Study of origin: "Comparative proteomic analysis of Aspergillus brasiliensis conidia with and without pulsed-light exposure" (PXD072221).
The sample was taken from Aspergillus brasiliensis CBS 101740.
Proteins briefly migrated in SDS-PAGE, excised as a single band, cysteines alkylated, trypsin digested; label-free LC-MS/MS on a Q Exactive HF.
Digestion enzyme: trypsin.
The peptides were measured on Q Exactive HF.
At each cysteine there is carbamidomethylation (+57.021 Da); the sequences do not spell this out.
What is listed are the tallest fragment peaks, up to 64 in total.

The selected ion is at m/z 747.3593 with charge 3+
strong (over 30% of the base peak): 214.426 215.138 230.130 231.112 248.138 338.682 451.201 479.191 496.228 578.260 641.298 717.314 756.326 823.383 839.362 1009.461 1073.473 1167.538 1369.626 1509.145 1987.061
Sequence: QFGYVVLTTSAGIM[Oxidation]DHEEAR
Match probability: 90%
Modifications: oxidation on M14
Molecular formula: C97H150N26O33S
Precursor mass error: -0.8 ppm
Bond coverage: 6 of 19
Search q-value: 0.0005
Protein: 40S ribosomal protein S22 (ASPBRDRAFT_72679, A0A1L9URM4)
Protein's organism: Aspergillus brasiliensis
Observed mass: 2239.056 Da
Residues the ladder does not order: Q1-Y4, V6-L7, T8-A11, G12-M14, H16-R20
Ions assigned: 1073.47 -> y9; 479.19 -> b4-NH3; 756.33 -> y6; 641.30 -> y5; 215.14 -> int. LT; 839.36 -> y7-CH4SO; 1369.63 -> y13-CH4SO; 1009.46 -> y9-CH4SO; 823.38 -> y15 2+; 578.26 -> b5-NH3; 1167.54 -> y11-CH4SO; 717.31 -> y13 2+; 248.14 -> a2; 496.23 -> b4